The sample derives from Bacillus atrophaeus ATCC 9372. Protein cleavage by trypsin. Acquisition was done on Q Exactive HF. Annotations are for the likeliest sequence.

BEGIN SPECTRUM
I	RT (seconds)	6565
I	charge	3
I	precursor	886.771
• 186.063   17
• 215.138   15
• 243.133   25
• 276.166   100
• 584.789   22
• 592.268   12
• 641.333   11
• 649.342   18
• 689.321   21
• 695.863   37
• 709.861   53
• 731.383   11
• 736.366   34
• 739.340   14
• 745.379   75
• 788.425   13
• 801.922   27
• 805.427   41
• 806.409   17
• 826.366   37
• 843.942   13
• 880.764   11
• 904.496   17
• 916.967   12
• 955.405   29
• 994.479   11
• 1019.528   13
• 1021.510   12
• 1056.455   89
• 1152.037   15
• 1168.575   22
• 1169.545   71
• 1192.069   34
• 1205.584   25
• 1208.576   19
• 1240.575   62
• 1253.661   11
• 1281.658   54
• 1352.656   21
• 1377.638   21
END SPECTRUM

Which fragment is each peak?
  276.166 y2
  592.268 y5
  739.340 y6
  826.366 y7
  955.405 y8
  1056.455 y9
  1169.545 y10
  1240.575 y11
  1377.638 y12
  689.321 y12(2+)
  994.479 y17(2+)
  1152.037 y20(2+)
  1208.576 y21(2+)
  243.133 b2
  1021.510 b9
  1168.575 b10
  584.789 b10(2+)
  1281.658 b11
  641.333 b11(2+)
  709.861 b12(2+)
  745.379 b13(2+)
  801.922 b14(2+)
  916.967 b16(2+)
  1192.069 b21(2+)
  736.366 b13-H2O(2+)
  843.942 b15-NH3(2+)
  215.138 a2
  1253.661 a11
  880.764 precursor-H2O(3+)

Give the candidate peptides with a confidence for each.
IELDEAGRHFIHAITESFSNDTR
ID confidence: high

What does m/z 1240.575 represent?
At m/z 1240.575: y11, corresponding to the last 11 residues (AITESFSNDTR), charge 1+.

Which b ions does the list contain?
b2, b9, b10, b11, b12, b13, b14, b16 and b21.

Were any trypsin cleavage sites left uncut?
1, C-terminal to R8.

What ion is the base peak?
m/z 276.166, ion y2, the last 2 residues (TR), charge 1+.